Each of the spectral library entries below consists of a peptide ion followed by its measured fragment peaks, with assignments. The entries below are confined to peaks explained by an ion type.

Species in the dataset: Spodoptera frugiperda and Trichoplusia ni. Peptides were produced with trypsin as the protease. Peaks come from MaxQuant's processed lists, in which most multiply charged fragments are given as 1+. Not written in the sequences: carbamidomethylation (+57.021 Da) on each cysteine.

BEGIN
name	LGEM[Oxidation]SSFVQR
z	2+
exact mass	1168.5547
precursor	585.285
#mass	intensity	assignment
120.081	14	immonium F
143.118	14	a2
158.092	10	y1-NH3
159.077	11	int. GE-CO
171.113	39	b2
175.119	89	y1
187.071	20	int. GE
235.074	7	int. M[Oxidation]S
259.075	17	int. EM[Oxidation]-H2O
277.086	9	int. EM[Oxidation]
286.151	14	y2-NH3
300.156	24	b3
303.178	34	y2
316.095	8	int. GEM[Oxidation]-H2O
334.106	11	int. GEM[Oxidation]
385.219	6	y3-NH3
402.246	30	y3
549.315	36	y4
636.346	51	y5
705.368	25	y6-H2O
723.378	100	y6
806.416	52	y7-CH4SO
852.403	7	y7-H2O
870.413	19	y7
935.460	11	y8-CH4SO
992.479	51	y9-CH4SO
1056.476	20	y9
END
Reliability: very strong, 99%

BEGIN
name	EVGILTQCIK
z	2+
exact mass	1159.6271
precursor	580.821
#mass	intensity	assignment
129.102	10	y1-H2O
130.086	9	y1-NH3
133.043	5	immonium C(cam)
143.118	51	int. GI-CO
147.113	15	y1
171.113	7	int. GI
187.144	4	int. LT-CO
197.128	4	int. LT-H2O
201.123	100	a2
211.108	41	b2-H2O
215.139	7	int. LT
229.118	12	b2
230.113	12	int. TQ
246.127	10	int. CI-CO
260.197	6	y2
268.129	13	b3-H2O
274.122	6	int. CI
284.197	4	int. GIL
286.140	18	b3
289.096	6	int. QC
325.187	7	int. LTQ-H2O
343.197	4	int. LTQ
371.229	4	a4
385.245	3	int. GILT
390.144	14	int. TQC
399.222	3	b4
403.201	2	y3-NH3
420.228	33	y3
503.228	12	int. LTQC
530.274	7	y4-H2O
531.260	14	y4-NH3
548.285	12	y4
649.333	45	y5
744.405	10	y6-H2O
762.417	52	y6
875.504	3	y7
932.522	26	y8
END
Reliability: very strong, 99%

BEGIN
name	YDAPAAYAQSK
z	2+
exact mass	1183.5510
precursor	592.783
#mass	intensity	assignment
129.102	27	y1-H2O
130.086	10	y1-NH3
136.075	98	immonium Y
141.102	29	int. AP-CO
147.113	19	y1
169.097	32	int. AP
200.102	4	int. AQ
207.112	12	int. AY-CO
216.098	3	int. QS
216.134	4	y2-H2O
234.144	16	y2
235.107	8	int. AY
240.134	24	int. APA
251.102	46	a2
279.097	100	b2
306.144	8	int. AAY
311.171	6	int. APAA
344.192	8	y3-H2O
345.175	12	y3-NH3
350.134	7	b3
362.203	12	y3
363.165	5	int. YAQ
377.183	4	int. AAYA
403.197	9	int. PAAY
433.241	24	y4
474.234	9	int. PAAYA
596.303	20	y5
602.292	5	int. PAAYAQ
667.340	31	y6
738.376	34	y7
817.412	4	y8-H2O
835.429	66	y8
906.463	10	y9
1021.492	4	y10
END
Reliability: very strong, 99%

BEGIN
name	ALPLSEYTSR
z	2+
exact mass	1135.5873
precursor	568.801
#mass	intensity	assignment
136.076	9	immonium Y
157.134	43	a2
158.092	7	y1-NH3
175.119	53	y1
185.129	10	b2
262.153	4	y2
298.176	8	int. PLS
346.172	5	y3-NH3
363.200	5	y3
427.219	8	int. PLSE
526.262	19	y4
655.306	17	y5
724.321	6	y6-H2O
742.336	100	y6
855.420	42	y7
934.460	10	y8-H2O
952.473	52	y8
END
Reliability: very strong, 99%

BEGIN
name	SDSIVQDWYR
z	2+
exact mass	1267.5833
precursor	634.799
#mass	intensity	assignment
136.076	14	immonium Y
158.092	6	y1-NH3
173.129	37	int. SI-CO
175.071	16	a2
175.119	40	y1
201.123	19	int. SI
203.066	43	b2
228.134	6	int. VQ
244.093	10	int. QD
272.088	54	b3-H2O
290.098	43	b3
321.155	9	y2-NH3
338.182	8	y2
385.171	15	b4-H2O
524.262	50	y3
639.288	25	y4
750.322	12	y5-NH3
767.346	59	y5
866.415	100	y6
979.499	9	y7
1066.529	20	y8
END
Reliability: very strong, 99%